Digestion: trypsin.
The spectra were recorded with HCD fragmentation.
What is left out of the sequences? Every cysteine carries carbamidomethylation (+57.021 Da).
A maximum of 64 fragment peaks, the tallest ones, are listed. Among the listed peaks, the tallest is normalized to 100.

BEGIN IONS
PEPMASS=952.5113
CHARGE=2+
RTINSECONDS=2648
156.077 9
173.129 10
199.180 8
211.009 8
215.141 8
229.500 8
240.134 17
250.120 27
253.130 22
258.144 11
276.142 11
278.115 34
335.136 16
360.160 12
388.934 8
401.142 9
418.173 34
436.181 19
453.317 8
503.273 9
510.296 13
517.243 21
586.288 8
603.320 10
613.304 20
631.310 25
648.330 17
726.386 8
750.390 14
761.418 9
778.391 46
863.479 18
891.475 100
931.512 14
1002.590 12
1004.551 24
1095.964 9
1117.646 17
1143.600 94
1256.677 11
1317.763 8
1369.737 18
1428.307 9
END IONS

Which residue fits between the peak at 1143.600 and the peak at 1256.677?
Gap: 113.077 | Match: leucine or isoleucine (L/I) | Residue mass: 113.084

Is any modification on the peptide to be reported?
No.

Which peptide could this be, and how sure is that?
1. NYGTVLIPDALLMHLPH	99%

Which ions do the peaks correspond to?
1143.600 is y10, 278.115 is b2, 418.173 is b4-H2O, 250.120 is a2, 631.310 is b6-NH3, 253.130 is y2, 517.243 is b5-H2O, 436.181 is b4, 240.134 is internal GTV-H2O, 648.330 is b6, 335.136 is b3, 931.512 is y8, 1256.677 is y11, 258.144 is internal GTV, 156.077 is y1, 503.273 is y4, 761.418 is b7

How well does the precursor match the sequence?
The calculated value is m/z 952.5086, and the resulting error is +2.9 ppm.

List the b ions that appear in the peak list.
b2, b3, b4, b6 and b7.